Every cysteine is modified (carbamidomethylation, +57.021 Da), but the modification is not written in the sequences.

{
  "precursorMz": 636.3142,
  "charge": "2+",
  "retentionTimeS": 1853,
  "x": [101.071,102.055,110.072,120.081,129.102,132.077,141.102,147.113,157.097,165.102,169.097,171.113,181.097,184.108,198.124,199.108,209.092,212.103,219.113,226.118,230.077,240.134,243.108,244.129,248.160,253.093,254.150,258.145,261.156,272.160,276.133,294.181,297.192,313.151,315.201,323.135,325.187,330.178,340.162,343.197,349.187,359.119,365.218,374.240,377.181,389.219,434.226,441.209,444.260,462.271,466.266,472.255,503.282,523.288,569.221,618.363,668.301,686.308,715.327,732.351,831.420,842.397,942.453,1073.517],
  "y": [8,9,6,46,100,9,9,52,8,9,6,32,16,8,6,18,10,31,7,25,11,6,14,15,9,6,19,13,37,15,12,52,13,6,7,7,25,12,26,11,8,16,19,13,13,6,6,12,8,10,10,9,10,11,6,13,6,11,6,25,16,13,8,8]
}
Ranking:
* TPNQVNDELNK 0.99
Chemical formula: C52H86N16O21 | Theoretical neutral mass: 1270.6153 Da | Precursor error: -1.2 ppm | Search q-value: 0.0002 | Protein match: V-type proton ATPase subunit E (VMA4, P22203) | Protein positions: 9-19 | Organism: Saccharomyces cerevisiae | Neutral mass: 1270.614 Da
Identified fragments: {"147.113": "y1+", "261.156": "y2+", "374.240": "y3+", "503.282": "y4+", "732.351": "y6+", "831.420": "y7+", "1073.517": "y9+", "199.108": "b2+", "313.151": "b3+", "441.209": "b4+", "129.102": "y1-H2O+", "244.129": "y2-NH3+", "715.327": "y6-NH3+", "942.453": "y8-NH3+", "181.097": "b2-H2O+", "171.113": "a2+", "340.162": "int PNQ", "359.119": "int NDE", "668.301": "int PNQVND", "101.071": "immonium Q", "102.055": "immonium E"}

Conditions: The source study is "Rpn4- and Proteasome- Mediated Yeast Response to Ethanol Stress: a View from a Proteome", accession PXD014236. Organism(s): Saccharomyces cerevisiae. Recorded for this sample: medium: YPD. Enzyme used for proteolysis: trypsin. The data come from Q Exactive HF.